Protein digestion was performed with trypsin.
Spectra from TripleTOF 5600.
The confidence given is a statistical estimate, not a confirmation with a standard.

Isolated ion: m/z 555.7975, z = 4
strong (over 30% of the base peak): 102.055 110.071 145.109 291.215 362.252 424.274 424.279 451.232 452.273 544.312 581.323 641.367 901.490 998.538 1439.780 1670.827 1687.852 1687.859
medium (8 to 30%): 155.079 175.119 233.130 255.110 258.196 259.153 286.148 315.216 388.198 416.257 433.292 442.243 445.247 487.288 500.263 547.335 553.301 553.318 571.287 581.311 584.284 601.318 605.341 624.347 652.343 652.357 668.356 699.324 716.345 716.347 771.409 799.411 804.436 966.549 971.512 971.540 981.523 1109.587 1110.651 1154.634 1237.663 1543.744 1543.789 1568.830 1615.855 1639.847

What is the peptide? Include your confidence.
1. (+144.10)-LGHEAEGLDRPPYPGALGAR (prob. 0.99)

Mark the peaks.
102.06 is imm. E, 110.07 is imm. H, 145.11 is cleaved tag, 175.12 is y1, 258.20 is b1, 286.15 is y3-NH3, 315.22 is b2, 416.26 is y4, 424.28 is a3, 442.24 is internal-GLDR, 452.27 is b3, 544.31 is y6, 553.32 is a4, 581.31 is b4, 624.35 is y7-NH3, 641.37 is y7, 652.36 is b5, 804.44 is y8, 901.49 is y9, 981.52 is y10-NH3, 998.54 is y10, 1154.63 is y11, 1439.78 is y14, 1568.83 is y15, 1639.85 is y16

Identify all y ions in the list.
y1, y4, y6, y7, y8, y9, y10, y11, y14, y15 and y16.

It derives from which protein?
Probable Fe(2+)-trafficking protein (Lferr_2572, B5EPX1), residues 10 to 29.

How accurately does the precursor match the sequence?
The mass error is +1.8 ppm, as the calculated m/z is 555.7965.

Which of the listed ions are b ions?
b1, b2, b3, b4 and b5.